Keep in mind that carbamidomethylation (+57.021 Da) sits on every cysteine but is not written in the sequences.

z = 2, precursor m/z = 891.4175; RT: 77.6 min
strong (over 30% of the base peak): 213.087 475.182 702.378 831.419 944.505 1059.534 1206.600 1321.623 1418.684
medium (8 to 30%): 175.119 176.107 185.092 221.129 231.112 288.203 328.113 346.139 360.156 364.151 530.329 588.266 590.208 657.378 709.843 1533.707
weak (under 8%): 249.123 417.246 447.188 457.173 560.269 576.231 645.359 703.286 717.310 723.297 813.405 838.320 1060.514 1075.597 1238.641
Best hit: FTDPDFDIEGDLEIR
Confidence: 99%
Lower-ranked matches: none close
Modified residues: none | Monoisotopic mass: 1780.8156 Da | Precursor mass error: +2.7 ppm | Explained intensity: 92% | Cleavages seen: 13 of 14 | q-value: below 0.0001 | Neutral mass: 1780.820 Da | Order taken from the database: F1-T2
Marked peaks: 175.119 -> y1; 288.203 -> y2; 417.246 -> y3; 530.329 -> y4; 645.359 -> y5; 702.378 -> y6; 831.419 -> y7; 944.505 -> y8; 1059.534 -> y9; 1206.600 -> y10; 1321.623 -> y11; 1418.684 -> y12; 709.843 -> y12 2+; 1533.707 -> y13; 249.123 -> b2; 364.151 -> b3; 576.231 -> b5; 723.297 -> b6; 838.320 -> b7; 813.405 -> y7-H2O; 231.112 -> b2-H2O; 346.139 -> b3-H2O; 221.129 -> a2; 185.092 -> DP-CO internal; 213.087 -> DP internal; 328.113 -> DPD internal; 360.156 -> PDF internal; 475.182 -> DPDF internal; 588.266 -> PDFDI internal; 717.310 -> PDFDIE internal

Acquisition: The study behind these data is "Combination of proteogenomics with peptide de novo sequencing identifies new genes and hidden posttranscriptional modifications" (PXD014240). Source organism: Sordaria macrospora. Conditions of this sample: strain: R19027 (wild type); genotype: wild type; genome: PRJNA391581; material: mycelium; time: 7 days; medium: BMM liquid medium; method: trypsin digestion, pH 8. enzyme=trypsin.